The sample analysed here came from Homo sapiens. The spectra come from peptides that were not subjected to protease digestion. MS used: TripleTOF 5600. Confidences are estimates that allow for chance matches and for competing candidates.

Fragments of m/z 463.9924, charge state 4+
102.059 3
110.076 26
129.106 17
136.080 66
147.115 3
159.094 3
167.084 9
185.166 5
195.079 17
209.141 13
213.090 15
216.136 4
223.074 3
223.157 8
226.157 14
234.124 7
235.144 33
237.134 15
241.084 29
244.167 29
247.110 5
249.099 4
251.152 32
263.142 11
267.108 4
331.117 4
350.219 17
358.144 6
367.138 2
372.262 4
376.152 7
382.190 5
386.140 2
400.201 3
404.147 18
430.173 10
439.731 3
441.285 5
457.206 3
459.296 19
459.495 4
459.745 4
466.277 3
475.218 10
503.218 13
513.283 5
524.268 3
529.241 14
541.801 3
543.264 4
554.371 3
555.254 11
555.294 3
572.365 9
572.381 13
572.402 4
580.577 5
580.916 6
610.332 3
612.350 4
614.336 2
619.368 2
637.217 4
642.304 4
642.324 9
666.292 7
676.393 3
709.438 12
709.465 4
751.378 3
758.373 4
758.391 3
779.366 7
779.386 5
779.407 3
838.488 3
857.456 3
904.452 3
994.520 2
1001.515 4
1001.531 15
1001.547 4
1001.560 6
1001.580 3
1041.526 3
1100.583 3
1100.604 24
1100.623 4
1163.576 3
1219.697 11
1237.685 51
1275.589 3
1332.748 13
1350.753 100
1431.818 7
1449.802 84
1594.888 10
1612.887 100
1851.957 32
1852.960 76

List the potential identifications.
(-17.03)-QEYVLHVYEHLSKPK (prob. 0.99)

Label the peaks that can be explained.
y1	147.115
internal HV-CO	209.141
a2	213.090
internal SK	216.136
b2-H2O	223.074
internal LH-CO	223.157
y2-H2O	226.157
internal YV-CO	235.144
internal HV	237.134
b2	241.084
y2	244.167
internal EH-H2O	249.099
internal LH	251.152
internal YV	263.142
internal EH	267.108
internal VLH	350.219
y3	372.262
a3	376.152
b3-H2O	386.140
internal HVY	400.201
b3	404.147
internal YEH	430.173
y4-H2O	441.285
y4	459.296
prec-H2O 4+	459.495
prec-NH3 4+	459.745
internal HLSK	466.277
a4	475.218
b4	503.218
internal YVLH	513.283
internal HVYE	529.241
y9-H2O 2+	541.801
y5-H2O	554.371
y5	572.381
y10-H2O 2+	610.332
y6	709.438
y7	838.488
y8	1001.547
y9	1100.604
y10	1237.685
y11-H2O	1332.748
y11	1350.753
y12-H2O	1431.818
y13-H2O	1594.888
y13	1612.887
prec	1852.960

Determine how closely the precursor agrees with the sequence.
The mass error is -6.2 ppm, as the calculated m/z is 463.9953.

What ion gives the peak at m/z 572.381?
Identity of m/z 572.381: y5 - the last 5 residues (LSKPK), charge 1+.

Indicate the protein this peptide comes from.
SLAM family member 7 (SLAMF7, Q9NQ25), residues 118 to 132.

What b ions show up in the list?
b2, b3 and b4.